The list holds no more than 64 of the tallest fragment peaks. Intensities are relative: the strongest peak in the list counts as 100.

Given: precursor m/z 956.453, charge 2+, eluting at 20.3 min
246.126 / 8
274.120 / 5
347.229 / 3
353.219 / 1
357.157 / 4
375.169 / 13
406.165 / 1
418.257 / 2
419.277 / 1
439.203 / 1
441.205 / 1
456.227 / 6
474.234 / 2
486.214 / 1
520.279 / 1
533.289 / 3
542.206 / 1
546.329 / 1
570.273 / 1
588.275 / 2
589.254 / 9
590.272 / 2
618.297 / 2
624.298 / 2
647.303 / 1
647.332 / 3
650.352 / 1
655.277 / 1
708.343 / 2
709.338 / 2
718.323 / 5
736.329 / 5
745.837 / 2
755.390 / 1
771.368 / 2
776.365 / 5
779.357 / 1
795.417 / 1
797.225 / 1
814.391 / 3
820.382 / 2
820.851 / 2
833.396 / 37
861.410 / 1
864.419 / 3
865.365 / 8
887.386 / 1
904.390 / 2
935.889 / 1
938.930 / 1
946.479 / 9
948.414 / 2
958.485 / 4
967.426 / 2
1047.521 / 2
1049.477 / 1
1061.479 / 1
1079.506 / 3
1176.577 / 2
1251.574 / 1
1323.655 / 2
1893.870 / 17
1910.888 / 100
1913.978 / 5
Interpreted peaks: 833.396 -> y8, 375.169 -> b3, 946.479 -> y9, 589.254 -> b5, 865.365 -> b7, 246.126 -> a2, 456.227 -> b4-H2O, 736.329 -> b6, 274.120 -> b2, 718.323 -> b6-H2O, 776.365 -> y7, 357.157 -> b3-H2O, 647.332 -> y6, 533.289 -> y5, 1079.506 -> b9, 347.229 -> y3, 1047.521 -> y10, 1176.577 -> y11, 1323.655 -> y12, 418.257 -> y4, 948.414 -> b8-H2O, 474.234 -> b4, 1061.479 -> b9-H2O
Matches: {"C(+57.02)ITVDFETLGENDASLK": 0.99}
Modified residues: carbamidomethylation on C1; Molecular formula: C81H130N20O31S; Monoisotopic mass: 1910.8932 Da; Share of listed intensity explained: 43%; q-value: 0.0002; Protein's organism: Akkermansia muciniphila; Observed mass: 1910.891 Da

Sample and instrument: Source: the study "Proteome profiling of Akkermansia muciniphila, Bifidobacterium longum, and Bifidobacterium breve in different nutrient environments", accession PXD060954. Origin (species): Akkermansia muciniphila ATCC BAA-835. Experimental condition: strain: ATCC BAA-835; treatment: monoculture; medium: BHI base medium; material: cell pellet; time: 24 h. Digestion protease: trypsin. Instrument used: timsTOF Pro.